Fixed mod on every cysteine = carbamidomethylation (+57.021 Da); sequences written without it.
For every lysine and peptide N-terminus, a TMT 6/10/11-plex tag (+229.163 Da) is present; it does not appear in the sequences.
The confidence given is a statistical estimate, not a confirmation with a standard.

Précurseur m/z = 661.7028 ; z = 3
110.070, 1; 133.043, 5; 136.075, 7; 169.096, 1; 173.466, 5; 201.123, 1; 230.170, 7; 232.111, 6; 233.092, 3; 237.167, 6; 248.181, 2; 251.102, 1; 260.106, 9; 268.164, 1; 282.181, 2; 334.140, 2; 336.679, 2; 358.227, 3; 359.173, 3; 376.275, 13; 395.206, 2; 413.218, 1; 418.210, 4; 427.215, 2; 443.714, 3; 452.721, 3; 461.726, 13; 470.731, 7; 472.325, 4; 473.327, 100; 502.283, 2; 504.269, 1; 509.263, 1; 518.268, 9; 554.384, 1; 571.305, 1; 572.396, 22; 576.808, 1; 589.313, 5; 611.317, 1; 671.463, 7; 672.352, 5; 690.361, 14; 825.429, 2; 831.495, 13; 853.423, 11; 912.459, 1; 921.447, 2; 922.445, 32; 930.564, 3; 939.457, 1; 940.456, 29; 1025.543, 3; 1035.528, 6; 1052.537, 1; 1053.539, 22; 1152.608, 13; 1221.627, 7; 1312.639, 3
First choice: QSGSTYSLVCVVPK
Estimated confidence: near certain, 99%
Modifications: only the fixed ones | Molecular formula: C82[13C]8H149N19[15N]2O26S | Theoretical neutral mass: 1982.0912 Da | Explained intensity: 81% | From protein: Carbon-sulfur lyase-like protein (CTHT_0051380, G0SDD3) | Protein's organism: Chaetomium thermophilum | Neutral mass: 1982.087 Da | Residues the ladder does not order: S2-G3
Interpreted peaks:
imm(C(cam)): 133.043
imm(Y): 136.075
int. SL: 201.123
intact tag: 230.170
int. VC-CO: 232.111
int. YS-H2O: 233.092
y2^2+: 237.167
int. YS: 251.102
int. VC: 260.106
b1: 358.227
int. VCV: 359.173
y1: 376.275
y2: 473.327
b3: 502.283
y3-H2O: 554.384
b4-H2O: 571.305
y3: 572.396
b4: 589.313
y4: 671.463
b5-H2O: 672.352
b5: 690.361
a6: 825.429
y5: 831.495
b6: 853.423
a7: 912.459
b7-H2O: 922.445
y6: 930.564
b7: 940.456
a8: 1025.543
b8-H2O: 1035.528
b8: 1053.539
b9: 1152.608
b10: 1312.639

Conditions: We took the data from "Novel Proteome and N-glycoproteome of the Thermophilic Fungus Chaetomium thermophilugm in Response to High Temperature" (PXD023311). The sample derives from Thermochaetoides thermophila. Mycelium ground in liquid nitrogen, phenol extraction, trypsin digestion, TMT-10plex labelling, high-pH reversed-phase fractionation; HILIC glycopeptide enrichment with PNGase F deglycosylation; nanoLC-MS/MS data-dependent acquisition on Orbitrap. Sample details: strain: CGMCC 3.17990; material: mycelium; medium: CCM medium; time: 3 days growth; temperature: 30, 50 and 55 °C mixed in one TMT set; fraction: 4. The proteins underwent trypsin digestion. Acquisition details: instrument Q Exactive Plus, fragmentation HCD.